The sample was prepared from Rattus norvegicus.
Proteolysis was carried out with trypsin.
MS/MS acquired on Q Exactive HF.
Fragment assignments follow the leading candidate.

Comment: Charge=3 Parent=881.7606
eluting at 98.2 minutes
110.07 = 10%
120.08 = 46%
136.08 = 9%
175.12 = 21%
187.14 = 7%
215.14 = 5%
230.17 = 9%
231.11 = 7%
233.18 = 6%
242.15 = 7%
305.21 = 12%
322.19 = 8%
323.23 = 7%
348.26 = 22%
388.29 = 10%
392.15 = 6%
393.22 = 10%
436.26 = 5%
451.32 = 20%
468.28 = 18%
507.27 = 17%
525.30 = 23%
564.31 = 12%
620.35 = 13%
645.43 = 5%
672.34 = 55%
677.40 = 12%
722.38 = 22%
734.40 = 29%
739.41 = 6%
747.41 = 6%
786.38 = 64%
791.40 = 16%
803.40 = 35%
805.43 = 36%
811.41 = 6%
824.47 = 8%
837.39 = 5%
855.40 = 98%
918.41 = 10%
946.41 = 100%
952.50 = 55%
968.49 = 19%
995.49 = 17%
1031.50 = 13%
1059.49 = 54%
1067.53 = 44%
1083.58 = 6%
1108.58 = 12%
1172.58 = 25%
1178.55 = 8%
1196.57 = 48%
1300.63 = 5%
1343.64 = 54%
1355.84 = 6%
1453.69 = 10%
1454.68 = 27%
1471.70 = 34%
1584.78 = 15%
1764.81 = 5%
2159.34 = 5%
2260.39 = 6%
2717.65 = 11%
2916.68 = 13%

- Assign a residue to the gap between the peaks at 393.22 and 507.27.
  Peak-to-peak difference 114.05; matches asparagine (N), residue mass 114.04.

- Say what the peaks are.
  * 175.12 = y1
* 322.19 = y2
* 393.22 = y3
* 507.27 = y4
* 620.35 = y5
* 734.40 = y6
* 805.43 = y7
* 952.50 = y8
* 1067.53 = y9
* 1196.57 = y10
* 1343.64 = y11
* 1471.70 = y12
* 1584.78 = y13
* 468.28 = b1
* 525.30 = b2
* 672.34 = b3
* 786.38 = b4
* 946.41 = b5
* 1059.49 = b6
* 1172.58 = b7
* 1300.63 = b8
* 1178.55 = y10-H2O
* 1453.69 = y12-H2O
* 1454.68 = y12-NH3
* 722.38 = b4-CH4SO
* 995.49 = b6-CH4SO
* 1108.58 = b7-CH4SO
* 918.41 = a5
* 1031.50 = a6
* 242.15 = internal IQ
* 392.15 = internal FED
* 120.08 = imm F
* 136.08 = imm Y
* 305.21 = tag ion

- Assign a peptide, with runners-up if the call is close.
  (+304.21)-YGM(+15.99)NC(+57.02)LIQFEDFANLNAFR
Chance of being right: 0.99

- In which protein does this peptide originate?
  NADP-dependent malic enzyme (Me1, P13697), residues 236 to 254.

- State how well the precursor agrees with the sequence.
  The theoretical value, m/z 881.7600, yields a relative error of +0.7 ppm.

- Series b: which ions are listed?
  b1, b2, b3, b4, b5, b6, b7 and b8.